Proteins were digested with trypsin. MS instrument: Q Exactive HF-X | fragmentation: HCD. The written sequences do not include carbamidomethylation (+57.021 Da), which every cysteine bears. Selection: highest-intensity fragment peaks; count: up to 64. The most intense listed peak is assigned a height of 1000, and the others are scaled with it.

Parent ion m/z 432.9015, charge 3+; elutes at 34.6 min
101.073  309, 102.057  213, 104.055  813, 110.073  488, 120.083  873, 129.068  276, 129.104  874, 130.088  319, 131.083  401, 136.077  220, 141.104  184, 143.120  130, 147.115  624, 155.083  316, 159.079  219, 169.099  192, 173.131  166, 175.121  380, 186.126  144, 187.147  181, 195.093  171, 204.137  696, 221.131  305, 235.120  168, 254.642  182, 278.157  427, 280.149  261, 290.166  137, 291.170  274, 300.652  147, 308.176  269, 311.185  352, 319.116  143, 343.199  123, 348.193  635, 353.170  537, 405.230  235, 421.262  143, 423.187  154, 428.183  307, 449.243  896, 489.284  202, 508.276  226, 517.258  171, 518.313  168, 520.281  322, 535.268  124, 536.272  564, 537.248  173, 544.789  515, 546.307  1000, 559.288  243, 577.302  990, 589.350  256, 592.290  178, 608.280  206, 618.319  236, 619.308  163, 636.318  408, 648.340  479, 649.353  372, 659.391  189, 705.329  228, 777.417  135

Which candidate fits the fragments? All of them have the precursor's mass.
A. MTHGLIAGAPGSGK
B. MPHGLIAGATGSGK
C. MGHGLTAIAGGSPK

Chosen: B (MPHGLIAGATGSGK).

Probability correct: 99%
Fragment annotation: y1 147.115, y2 204.137, y3 291.170, y4 348.193, y5 449.243, y6 520.281, y7 577.302, y8 648.340, y11+++ 311.185, b4 423.187, b5 536.272, b6 649.353, b8 777.417, y1-H2O 129.104, y1-NH3 130.088, y2-H2O 186.126, y7-H2O 559.288, y7-H2O++ 280.149, a5 508.276, internal HGL 308.176, internal PHGL 405.230, internal HGLI 421.262, internal PHGLI 518.313, internal PHGLIA 589.350, immonium M 104.055, immonium H 110.073